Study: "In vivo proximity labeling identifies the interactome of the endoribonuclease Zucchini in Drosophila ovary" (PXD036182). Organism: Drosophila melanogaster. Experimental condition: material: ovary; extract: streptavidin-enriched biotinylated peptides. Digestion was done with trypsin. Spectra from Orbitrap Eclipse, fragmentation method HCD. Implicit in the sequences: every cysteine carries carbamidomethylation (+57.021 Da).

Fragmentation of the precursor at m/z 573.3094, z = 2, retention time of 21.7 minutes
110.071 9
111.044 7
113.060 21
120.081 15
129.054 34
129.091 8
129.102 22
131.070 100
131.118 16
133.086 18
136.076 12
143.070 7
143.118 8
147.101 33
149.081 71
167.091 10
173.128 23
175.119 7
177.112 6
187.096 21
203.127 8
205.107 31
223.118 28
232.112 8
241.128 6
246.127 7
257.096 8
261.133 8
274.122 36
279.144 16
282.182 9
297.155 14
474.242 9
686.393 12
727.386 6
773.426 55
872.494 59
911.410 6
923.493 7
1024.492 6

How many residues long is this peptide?
10 residues long.

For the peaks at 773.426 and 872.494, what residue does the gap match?
The difference is 99.068, which corresponds to valine (V), residue mass 99.068.

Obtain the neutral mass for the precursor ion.
(m/z − 1.00728) × 2 = 1144.604 Da.

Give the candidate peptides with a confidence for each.
LCVSLVQGNR [99%]

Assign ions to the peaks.
175.12,y1
246.13,a2
274.12,b2
474.24,y4
686.39,y6
773.43,y7
872.49,y8

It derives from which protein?
Annexin B9 (AnxB9, P22464), residues 158 to 167.